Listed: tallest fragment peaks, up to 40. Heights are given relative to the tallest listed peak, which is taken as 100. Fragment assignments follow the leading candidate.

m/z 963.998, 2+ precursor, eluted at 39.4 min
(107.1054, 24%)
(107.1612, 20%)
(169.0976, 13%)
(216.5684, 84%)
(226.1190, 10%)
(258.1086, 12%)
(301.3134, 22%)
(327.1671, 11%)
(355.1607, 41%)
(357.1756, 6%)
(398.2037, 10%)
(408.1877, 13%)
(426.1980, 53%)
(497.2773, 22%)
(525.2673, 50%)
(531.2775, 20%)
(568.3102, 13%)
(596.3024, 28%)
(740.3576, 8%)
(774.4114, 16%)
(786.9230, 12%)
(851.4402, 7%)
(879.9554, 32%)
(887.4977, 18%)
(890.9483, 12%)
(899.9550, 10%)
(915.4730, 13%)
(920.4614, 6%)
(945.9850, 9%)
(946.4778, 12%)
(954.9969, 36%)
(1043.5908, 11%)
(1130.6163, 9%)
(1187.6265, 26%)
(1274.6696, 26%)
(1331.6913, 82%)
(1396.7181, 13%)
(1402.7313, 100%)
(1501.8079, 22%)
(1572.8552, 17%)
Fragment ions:
- 531.2775: y5
- 774.4114: y7 +SR
- 887.4977: y8 +L
- 1043.5908: y10 +GV
- 1130.6163: y11 +S
- 1187.6265: y12 +G
- 1274.6696: y13 +S
- 1331.6913: y14 +G
- 1402.7313: y15 +A
- 1501.8079: y16 +V
- 786.9230: y17++ +A
- 851.4402: y18++ +E
- 879.9554: y19++ +G
- 915.4730: y20++ +A
- 169.0976: b2 +PA
- 226.1190: b3 +G
- 355.1607: b4 +E
- 426.1980: b5 +A
- 525.2673: b6 +V
- 596.3024: b7 +A
- 740.3576: b9 +GS
- 1396.7181: b16
- 890.9483: b20++
- 408.1877: b5-H2O
- 327.1671: a4
- 398.2037: a5
- 568.3102: a7
- 954.9969: precursor-H2O++
- 258.1086: int(AGE)
- 357.1756: int(GEAV)
Top hit: PAGEAVAGSGSGVLSRPASEK - 0.99
Elemental formula: C80H135N25O30 | Theoretical neutral mass: 1925.9807 Da | Explained intensity: 76% | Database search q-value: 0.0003 | Protein: Protein bassoon (Bsn, O88737) | Protein's organism: Mus musculus

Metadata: The sample analysed here came from Mus musculus. Conditions of this sample: strain: C57BL/10J; extract: SDS lysate, MED FASP LysC and trypsin digest. The proteins underwent trypsin digestion. MS/MS on Q Exactive HF, fragmentation by HCD.